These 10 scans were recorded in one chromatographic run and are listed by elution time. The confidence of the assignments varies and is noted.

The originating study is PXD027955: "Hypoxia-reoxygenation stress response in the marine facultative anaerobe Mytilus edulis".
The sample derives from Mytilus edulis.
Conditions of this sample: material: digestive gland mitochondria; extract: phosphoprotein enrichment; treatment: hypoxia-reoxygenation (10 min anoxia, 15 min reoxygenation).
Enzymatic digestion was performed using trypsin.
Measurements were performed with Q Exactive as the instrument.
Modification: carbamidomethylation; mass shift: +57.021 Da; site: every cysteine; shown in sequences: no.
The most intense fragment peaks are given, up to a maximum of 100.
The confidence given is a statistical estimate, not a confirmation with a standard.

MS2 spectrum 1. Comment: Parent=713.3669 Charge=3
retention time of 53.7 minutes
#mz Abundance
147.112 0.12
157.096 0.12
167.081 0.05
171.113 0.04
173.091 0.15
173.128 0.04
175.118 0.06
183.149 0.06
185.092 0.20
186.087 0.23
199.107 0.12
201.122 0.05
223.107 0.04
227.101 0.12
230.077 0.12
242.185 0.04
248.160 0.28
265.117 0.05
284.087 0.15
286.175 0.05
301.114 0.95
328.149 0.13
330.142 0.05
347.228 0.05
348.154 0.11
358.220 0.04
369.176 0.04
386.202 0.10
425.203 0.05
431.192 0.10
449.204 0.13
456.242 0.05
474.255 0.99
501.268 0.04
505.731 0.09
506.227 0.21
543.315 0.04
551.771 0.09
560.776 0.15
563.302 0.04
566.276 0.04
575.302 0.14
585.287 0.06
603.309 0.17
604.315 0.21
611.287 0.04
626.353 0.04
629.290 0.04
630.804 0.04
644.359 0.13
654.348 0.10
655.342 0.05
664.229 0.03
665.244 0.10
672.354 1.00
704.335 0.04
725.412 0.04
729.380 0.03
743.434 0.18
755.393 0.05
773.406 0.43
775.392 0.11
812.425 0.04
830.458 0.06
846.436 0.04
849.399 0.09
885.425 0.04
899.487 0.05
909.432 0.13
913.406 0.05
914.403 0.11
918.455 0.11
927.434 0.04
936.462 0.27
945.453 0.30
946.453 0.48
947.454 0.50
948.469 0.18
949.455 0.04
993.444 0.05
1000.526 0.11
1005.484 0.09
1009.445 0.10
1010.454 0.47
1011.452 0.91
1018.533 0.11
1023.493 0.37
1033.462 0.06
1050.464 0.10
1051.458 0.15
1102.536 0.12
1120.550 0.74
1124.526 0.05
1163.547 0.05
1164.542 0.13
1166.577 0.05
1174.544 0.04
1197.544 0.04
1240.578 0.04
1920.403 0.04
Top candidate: TALKETVSSTPSYTPTPETK [0.99]
Calculated mass: 2137.0790 Da | Bond coverage: 15 of 19 | Taxon: Mytilus edulis | Order taken from the database: T1-A2, K4-E5, S9-T10, P17-E18
Marked peaks: 147.112 y1, 248.160 y2, 474.255 y4, 575.302 y5, 672.354 y6, 773.406 y7, 936.462 y8, 1023.493 y9, 1120.550 y10, 560.776 y10²⁺, 173.091 b2, 286.175 b3, 543.315 b5, 644.359 b6, 743.434 b7, 830.458 b8, 1018.533 b10, 456.242 y4-H2O, 654.348 y6-H2O, 755.393 y7-H2O, 918.455 y8-H2O, 1005.484 y9-H2O, 1102.536 y10-H2O, 551.771 y10-H2O²⁺, 626.353 b6-H2O, 725.412 b7-H2O, 899.487 b9-H2O, 1000.526 b10-H2O, 157.096 internal-PS-CO, 167.081 internal-PS-H2O, 171.113 internal-TP-CO, 173.128 internal-TV-CO, 185.092 internal-PS, 199.107 internal-TP, 201.122 internal-TV, 227.101 internal-PE, 242.185 internal-LK, 265.117 internal-YT, 328.149 internal-TPE, 330.142 internal-PSY-H2O, 348.154 internal-PSY, 425.203 internal-PTPE, 449.204 internal-TPSY

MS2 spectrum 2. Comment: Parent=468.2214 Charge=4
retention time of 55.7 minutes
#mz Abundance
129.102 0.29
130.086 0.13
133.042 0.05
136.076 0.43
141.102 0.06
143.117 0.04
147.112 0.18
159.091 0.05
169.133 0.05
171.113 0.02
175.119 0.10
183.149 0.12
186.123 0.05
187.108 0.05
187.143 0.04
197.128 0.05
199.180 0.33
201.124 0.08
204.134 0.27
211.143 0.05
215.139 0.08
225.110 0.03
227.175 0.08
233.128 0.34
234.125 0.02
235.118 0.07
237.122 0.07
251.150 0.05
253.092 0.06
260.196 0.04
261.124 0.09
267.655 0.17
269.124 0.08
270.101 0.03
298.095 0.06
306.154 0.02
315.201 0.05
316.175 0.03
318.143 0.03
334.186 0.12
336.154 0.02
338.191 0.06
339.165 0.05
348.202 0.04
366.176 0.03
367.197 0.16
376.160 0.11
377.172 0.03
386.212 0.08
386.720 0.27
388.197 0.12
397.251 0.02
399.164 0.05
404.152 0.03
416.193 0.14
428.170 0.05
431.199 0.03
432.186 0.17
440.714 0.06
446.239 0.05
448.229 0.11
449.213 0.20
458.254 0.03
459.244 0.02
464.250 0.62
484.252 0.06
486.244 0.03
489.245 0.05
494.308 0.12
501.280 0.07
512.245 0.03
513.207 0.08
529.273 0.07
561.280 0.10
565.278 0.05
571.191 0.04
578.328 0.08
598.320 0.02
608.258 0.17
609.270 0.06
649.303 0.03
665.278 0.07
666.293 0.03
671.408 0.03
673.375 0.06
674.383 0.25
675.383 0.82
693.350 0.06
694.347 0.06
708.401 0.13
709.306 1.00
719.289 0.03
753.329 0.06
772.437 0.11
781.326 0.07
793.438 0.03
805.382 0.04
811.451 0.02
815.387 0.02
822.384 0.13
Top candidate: M[Oxidation]IHDLDGTCHPIPYGK [0.99]
Calculated mass: 1868.8549 Da | Bond coverage: 10 of 15 | Taxon: Mytilus edulis | Order taken from the database: M1-I2, H3-D4, L5-D6, G7-T8, P11-I12
Marked peaks: 147.112 y1, 204.134 y2, 367.197 y3, 464.250 y4, 674.383 y6, 811.451 y7, 486.244 y8²⁺, 565.278 y10²⁺, 805.382 y14²⁺, 261.124 b2, 513.207 b4, 129.102 y1-H2O, 130.086 y1-NH3, 186.123 y2-H2O, 187.108 y2-NH3, 446.239 y4-H2O, 197.128 b2-CH4SO, 334.186 b3-CH4SO, 449.213 b4-CH4SO, 233.128 a2, 318.143 internal-PYG, 348.202 internal-HPI, 366.176 internal-IHD, 133.042 imm(C(cam)), 136.076 imm(Y)

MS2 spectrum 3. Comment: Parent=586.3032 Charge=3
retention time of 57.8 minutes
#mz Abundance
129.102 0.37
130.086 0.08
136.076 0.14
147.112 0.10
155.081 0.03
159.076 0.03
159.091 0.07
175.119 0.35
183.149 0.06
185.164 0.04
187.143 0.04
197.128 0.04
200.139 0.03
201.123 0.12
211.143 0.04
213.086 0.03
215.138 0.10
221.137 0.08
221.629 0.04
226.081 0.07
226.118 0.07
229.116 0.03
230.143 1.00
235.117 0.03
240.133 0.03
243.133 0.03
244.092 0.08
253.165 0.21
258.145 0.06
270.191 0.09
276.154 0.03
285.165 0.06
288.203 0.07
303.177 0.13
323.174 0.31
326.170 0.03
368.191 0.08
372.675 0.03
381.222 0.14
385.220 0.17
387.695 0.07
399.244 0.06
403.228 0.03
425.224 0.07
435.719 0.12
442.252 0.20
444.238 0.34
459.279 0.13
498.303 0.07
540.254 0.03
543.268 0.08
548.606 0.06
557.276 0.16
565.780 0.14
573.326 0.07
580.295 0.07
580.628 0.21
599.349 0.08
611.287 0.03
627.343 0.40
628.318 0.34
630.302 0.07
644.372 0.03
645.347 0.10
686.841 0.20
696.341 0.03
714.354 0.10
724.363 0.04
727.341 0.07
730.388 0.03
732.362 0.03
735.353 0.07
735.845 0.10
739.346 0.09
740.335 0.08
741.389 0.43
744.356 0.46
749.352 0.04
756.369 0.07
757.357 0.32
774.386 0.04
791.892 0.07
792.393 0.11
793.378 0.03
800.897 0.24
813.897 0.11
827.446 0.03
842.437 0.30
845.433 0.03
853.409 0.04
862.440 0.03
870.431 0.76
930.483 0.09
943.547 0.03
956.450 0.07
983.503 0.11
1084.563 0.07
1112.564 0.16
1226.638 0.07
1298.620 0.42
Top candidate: IRDLENELEADQRR [0.99]
Calculated mass: 1755.8864 Da | Bond coverage: 11 of 13 | Taxon: Mytilus edulis | Order taken from the database: A10-D11, Q12-R13
Marked peaks: 175.119 y1, 459.279 y3, 230.143 y3²⁺, 645.347 y5, 323.174 y5²⁺, 774.386 y6, 387.695 y6²⁺, 444.238 y7²⁺, 565.780 y9²⁺, 630.302 y10²⁺, 686.841 y11²⁺, 744.356 y12²⁺, 548.606 y13³⁺, 270.191 b2, 385.220 b3, 498.303 b4, 627.343 b5, 741.389 b6, 870.431 b7, 435.719 b7²⁺, 983.503 b8, 1112.564 b9, 1298.620 b11, 791.892 b13²⁺, 442.252 y3-NH3, 221.629 y3-NH3²⁺, 557.276 y4-NH3, 628.318 y5-NH3, 756.369 y6-H2O, 757.357 y6-NH3, 735.353 y12-H2O²⁺, 735.845 y12-NH3²⁺, 813.897 y13-NH3²⁺, 253.165 b2-NH3, 368.191 b3-NH3, 724.363 b6-NH3, 853.409 b7-NH3, 599.349 a5, 842.437 a7, 1084.563 a9, 580.295 prec-H2O³⁺, 580.628 prec-NH3³⁺, 201.123 internal-DL-CO, 215.138 internal-LE-CO, 226.081 internal-EN-H2O, 229.116 internal-DL, 243.133 internal-LE, 244.092 internal-EN, 285.165 internal-QR, 792.393 b13²⁺+i

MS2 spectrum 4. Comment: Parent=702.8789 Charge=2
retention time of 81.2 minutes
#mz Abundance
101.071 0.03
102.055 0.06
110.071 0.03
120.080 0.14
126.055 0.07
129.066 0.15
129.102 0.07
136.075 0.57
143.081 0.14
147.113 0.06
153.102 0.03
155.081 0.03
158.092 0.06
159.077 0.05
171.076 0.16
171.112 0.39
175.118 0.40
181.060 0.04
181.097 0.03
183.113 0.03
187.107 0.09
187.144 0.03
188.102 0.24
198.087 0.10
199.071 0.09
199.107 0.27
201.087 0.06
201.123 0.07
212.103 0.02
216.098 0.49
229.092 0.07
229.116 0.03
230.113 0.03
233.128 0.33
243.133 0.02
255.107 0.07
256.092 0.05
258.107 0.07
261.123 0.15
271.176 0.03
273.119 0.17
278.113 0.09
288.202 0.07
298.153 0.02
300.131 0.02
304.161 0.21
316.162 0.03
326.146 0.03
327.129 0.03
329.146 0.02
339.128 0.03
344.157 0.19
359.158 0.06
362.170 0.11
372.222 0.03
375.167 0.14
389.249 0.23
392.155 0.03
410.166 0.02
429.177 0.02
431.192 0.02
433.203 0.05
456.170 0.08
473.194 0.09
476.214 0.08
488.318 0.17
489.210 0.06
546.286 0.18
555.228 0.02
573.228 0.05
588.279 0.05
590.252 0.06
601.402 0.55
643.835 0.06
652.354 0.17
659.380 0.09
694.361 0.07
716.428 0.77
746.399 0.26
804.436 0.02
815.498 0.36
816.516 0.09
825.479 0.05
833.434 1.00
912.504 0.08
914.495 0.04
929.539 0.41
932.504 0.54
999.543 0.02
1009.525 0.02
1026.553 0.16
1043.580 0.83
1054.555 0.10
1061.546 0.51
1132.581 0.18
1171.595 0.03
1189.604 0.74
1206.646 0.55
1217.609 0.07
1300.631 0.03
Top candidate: TPYNNVDLVTIR [0.99]
Calculated mass: 1403.7409 Da | Bond coverage: 11 of 11 | Taxon: Mytilus edulis | Order taken from the database: none
Marked peaks: 175.118 y1, 288.202 y2, 389.249 y3, 488.318 y4, 601.402 y5, 716.428 y6, 815.498 y7, 929.539 y8, 1043.580 y9, 1206.646 y10, 652.354 y11²⁺, 199.107 b2, 362.170 b3, 476.214 b4, 590.252 b5, 158.092 y1-NH3, 271.176 y2-NH3, 372.222 y3-NH3, 912.504 y8-NH3, 1026.553 y9-NH3, 643.835 y11-NH3²⁺, 181.097 b2-H2O, 344.157 b3-H2O, 573.228 b5-NH3, 171.112 a2, 694.361 prec-NH3²⁺, 183.113 internal-VT-H2O, 201.123 internal-VT, 229.092 internal-NN, 229.116 internal-DL, 233.128 internal-PY-CO, 261.123 internal-PY, 278.113 internal-YN, 329.146 internal-NVD, 375.167 internal-PYN, 392.155 internal-YNN, 489.210 internal-PYNN, 588.279 internal-PYNNV, 136.075 imm(Y)

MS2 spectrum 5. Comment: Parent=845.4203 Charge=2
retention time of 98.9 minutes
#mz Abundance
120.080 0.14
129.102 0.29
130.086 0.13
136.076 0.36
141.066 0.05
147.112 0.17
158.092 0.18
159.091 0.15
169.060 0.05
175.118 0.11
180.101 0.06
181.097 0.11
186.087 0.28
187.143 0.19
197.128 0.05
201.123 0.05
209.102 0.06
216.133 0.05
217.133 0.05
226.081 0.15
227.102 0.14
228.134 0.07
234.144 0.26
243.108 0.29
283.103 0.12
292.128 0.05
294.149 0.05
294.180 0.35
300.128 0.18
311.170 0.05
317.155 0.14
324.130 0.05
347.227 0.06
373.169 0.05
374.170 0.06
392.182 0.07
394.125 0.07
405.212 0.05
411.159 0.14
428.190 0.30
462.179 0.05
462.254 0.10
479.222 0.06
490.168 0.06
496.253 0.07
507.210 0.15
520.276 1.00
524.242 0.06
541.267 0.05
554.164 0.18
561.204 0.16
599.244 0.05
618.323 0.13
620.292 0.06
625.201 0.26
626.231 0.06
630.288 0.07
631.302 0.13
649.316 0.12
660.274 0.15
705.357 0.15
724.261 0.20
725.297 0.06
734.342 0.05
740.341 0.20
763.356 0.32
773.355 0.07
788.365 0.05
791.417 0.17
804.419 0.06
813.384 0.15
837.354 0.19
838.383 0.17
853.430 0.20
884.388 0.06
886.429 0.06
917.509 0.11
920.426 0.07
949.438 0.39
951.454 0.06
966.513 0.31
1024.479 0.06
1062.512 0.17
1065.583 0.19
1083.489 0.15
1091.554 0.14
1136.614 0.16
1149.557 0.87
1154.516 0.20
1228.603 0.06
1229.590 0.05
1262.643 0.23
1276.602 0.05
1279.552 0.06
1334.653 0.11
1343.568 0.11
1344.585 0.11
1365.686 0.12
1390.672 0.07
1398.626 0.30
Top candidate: NANQISLWNEPEFK [0.90]
Calculated mass: 1688.8158 Da | Bond coverage: 11 of 13 | Order taken from the database: N1-A2, P11-E12
Marked peaks: 147.112 y1, 294.180 y2, 520.276 y4, 649.316 y5, 763.356 y6, 949.438 y7, 1062.512 y8, 1149.557 y9, 1262.643 y10, 1390.672 y11, 186.087 b2, 300.128 b3, 428.190 b4, 541.267 b5, 129.102 y1-H2O, 130.086 y1-NH3, 405.212 y3-H2O, 631.302 y5-H2O, 169.060 b2-NH3, 283.103 b3-NH3, 411.159 b4-NH3, 524.242 b5-NH3, 1024.479 b9-NH3, 158.092 a2, 374.170 internal-PEF, 120.080 imm(F), 159.091 imm(W)

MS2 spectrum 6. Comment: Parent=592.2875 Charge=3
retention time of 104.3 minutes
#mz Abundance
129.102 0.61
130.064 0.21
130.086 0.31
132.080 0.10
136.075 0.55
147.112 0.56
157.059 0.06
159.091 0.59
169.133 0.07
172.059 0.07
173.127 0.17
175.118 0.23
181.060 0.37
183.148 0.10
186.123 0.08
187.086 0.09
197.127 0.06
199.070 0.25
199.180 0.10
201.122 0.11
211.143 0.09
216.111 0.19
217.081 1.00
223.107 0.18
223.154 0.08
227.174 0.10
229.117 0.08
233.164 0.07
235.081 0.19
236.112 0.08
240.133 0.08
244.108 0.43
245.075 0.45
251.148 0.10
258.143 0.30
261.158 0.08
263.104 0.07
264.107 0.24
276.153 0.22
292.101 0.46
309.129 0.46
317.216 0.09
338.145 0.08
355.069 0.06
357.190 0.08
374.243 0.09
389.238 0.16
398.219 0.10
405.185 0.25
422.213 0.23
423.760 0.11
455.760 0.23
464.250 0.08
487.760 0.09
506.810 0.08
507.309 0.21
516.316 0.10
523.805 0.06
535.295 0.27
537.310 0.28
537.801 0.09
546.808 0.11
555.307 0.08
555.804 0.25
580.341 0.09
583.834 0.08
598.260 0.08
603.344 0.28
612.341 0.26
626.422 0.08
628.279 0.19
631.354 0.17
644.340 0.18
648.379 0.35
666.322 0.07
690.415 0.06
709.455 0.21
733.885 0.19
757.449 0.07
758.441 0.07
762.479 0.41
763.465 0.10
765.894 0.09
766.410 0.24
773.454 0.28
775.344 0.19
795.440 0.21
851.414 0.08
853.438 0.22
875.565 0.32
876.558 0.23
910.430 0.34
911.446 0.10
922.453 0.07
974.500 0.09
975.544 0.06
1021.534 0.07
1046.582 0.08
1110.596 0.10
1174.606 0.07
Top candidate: DEGWLAEHM[Oxidation]LIM[Oxidation]GLK [0.99]
Calculated mass: 1773.8430 Da | Bond coverage: 8 of 14 | Taxon: Mytilus edulis | Order taken from the database: D1-E2, G3-W4, A6-E7, H8-M9, G13-L14
Marked peaks: 147.112 y1, 317.216 y3, 464.250 y4, 690.415 y6, 974.500 y8, 487.760 y8²⁺, 1174.606 y10, 644.340 y11²⁺, 765.894 y13²⁺, 245.075 b2, 129.102 y1-H2O, 130.086 y1-NH3, 626.422 y6-CH4SO, 773.454 y7-CH4SO, 455.760 y8-CH4SO²⁺, 1110.596 y10-CH4SO, 612.341 y11-CH4SO²⁺, 733.885 y13-CH4SO²⁺, 217.081 a2, 159.091 imm(W)

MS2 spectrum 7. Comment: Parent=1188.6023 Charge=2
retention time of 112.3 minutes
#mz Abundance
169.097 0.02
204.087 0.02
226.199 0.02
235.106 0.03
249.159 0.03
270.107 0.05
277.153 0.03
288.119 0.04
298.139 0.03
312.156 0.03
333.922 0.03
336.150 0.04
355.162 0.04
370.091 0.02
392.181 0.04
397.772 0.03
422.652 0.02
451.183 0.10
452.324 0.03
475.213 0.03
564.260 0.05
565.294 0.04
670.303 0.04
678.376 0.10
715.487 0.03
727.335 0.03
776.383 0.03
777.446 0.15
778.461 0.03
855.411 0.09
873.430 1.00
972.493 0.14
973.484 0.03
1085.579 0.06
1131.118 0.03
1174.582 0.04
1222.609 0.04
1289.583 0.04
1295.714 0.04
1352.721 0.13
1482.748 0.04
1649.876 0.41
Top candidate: YIDTAYPAEGPLLVPGGESELGK [0.90]
Calculated mass: 2375.1897 Da | Bond coverage: 10 of 22 | Taxon: Mytilus edulis | Order taken from the database: Y1-I2, T4-A5, P7-E9, P11-L12, G16-K23
Marked peaks: 776.383 y8, 873.430 y9, 972.493 y10, 1085.579 y11, 1295.714 y13, 1352.721 y14, 1649.876 y17, 277.153 b2, 392.181 b3, 564.260 b5, 727.335 b6, 855.411 y9-H2O, 475.213 b4-H2O, 249.159 a2, 169.097 internal-PA, 235.106 internal-AY, 270.107 internal-DTA-H2O, 288.119 internal-DTA, 298.139 internal-PAE, 355.162 internal-PAEG, 451.183 internal-DTAY, 565.294 internal-PAEGPL

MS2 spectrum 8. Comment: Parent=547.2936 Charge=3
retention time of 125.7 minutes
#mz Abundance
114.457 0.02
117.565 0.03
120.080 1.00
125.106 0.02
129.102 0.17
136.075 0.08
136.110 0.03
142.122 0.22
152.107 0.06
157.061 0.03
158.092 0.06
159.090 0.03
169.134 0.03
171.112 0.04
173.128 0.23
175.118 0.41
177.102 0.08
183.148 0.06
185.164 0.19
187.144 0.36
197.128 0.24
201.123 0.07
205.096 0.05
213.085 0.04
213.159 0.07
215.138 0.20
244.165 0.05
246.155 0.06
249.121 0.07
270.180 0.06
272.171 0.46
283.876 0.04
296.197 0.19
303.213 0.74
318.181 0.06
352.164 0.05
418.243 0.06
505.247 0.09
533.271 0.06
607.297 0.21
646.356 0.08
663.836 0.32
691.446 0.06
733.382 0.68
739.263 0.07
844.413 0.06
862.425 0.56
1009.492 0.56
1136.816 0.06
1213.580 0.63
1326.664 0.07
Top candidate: LTVIGFFESVEDKR [0.99]
Calculated mass: 1638.8617 Da | Bond coverage: 10 of 13 | Taxon: Mytilus edulis | Order taken from the database: L1-T2, G5-F6, V10-E11
Marked peaks: 175.118 y1, 303.213 y2, 418.243 y3, 646.356 y5, 733.382 y6, 862.425 y7, 1009.492 y8, 505.247 y8²⁺, 1213.580 y10, 607.297 y10²⁺, 1326.664 y11, 663.836 y11²⁺, 215.138 b2, 158.092 y1-NH3, 844.413 y7-H2O, 197.128 b2-H2O, 296.197 b3-H2O, 187.144 a2, 171.112 internal-IG, 173.128 internal-TV-CO, 177.102 internal-GF-CO, 185.164 internal-VI-CO, 201.123 internal-TV, 205.096 internal-GF, 213.159 internal-VI, 270.180 internal-VIG, 318.181 internal-IGF, 352.164 internal-GFF, 120.080 imm(F)

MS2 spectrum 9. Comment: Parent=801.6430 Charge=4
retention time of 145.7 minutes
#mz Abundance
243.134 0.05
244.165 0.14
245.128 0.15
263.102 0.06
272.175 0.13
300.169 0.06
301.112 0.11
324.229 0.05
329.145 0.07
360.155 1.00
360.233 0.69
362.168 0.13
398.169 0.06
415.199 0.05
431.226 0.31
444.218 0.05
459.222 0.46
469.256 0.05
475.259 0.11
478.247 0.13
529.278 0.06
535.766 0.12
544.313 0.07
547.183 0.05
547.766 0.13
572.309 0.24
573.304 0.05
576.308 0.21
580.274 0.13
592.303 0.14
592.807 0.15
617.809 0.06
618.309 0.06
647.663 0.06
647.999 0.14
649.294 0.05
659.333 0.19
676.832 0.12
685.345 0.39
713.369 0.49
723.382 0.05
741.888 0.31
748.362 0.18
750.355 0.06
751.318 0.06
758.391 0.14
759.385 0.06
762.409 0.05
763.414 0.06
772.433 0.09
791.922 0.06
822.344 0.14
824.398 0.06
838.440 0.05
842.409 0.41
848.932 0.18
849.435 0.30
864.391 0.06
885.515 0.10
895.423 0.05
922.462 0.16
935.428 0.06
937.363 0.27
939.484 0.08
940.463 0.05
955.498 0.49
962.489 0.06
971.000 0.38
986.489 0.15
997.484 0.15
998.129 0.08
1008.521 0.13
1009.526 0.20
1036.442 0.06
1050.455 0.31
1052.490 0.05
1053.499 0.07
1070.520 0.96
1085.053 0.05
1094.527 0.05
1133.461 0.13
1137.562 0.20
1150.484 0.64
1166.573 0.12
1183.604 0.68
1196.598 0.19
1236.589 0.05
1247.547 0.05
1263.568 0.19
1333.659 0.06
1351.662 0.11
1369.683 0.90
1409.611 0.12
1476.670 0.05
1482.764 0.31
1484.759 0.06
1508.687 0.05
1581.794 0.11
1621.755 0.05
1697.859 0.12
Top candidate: NVDANMDKFDIPFDVIWLDIEHTDGKR [0.99]
Calculated mass: 3202.5393 Da | Bond coverage: 17 of 26 | Taxon: Mytilus edulis | Order taken from the database: N1-V2, A4-F9, D14-V15, G25-R27
Marked peaks: 360.233 y3, 475.259 y4, 576.308 y5, 713.369 y6, 842.409 y7, 955.498 y8, 478.247 y8²⁺, 1070.520 y9, 535.766 y9²⁺, 1183.604 y10, 592.303 y10²⁺, 1369.683 y11, 685.345 y11²⁺, 1482.764 y12, 741.888 y12²⁺, 848.932 y14²⁺, 922.462 y15²⁺, 971.000 y16²⁺, 647.663 y16³⁺, 1085.053 y18²⁺, 997.484 y25³⁺, 748.362 y25⁴⁺, 329.145 b3, 1150.484 b10, 1263.568 b11, 824.398 y7-H2O, 1053.499 y9-NH3, 1166.573 y10-NH3, 1351.662 y11-H2O, 676.832 y11-NH3²⁺, 962.489 y16-NH3²⁺, 1133.461 b10-NH3, 243.134 internal-IE, 245.128 internal-PF, 263.102 internal-FD, 272.175 internal-IW-CO, 300.169 internal-IW, 301.112 internal-DAN, 360.155 internal-PFD, 362.168 internal-FDV, 415.199 internal-WLD, 459.222 internal-PFDV, 572.309 internal-PFDVI, 592.807 y10²⁺+i, 849.435 y14²⁺+i

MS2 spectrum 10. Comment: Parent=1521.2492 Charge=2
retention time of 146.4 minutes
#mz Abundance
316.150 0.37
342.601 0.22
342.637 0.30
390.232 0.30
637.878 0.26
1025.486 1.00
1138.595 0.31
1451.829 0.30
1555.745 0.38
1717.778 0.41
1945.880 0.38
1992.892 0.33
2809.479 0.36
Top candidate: LDSLLLAEQINNYCQQIGEFSSQSVGK [0.60]
Marked peaks: 390.232 y4, 1025.486 y10, 1717.778 y15, 1945.880 y17, 316.150 b3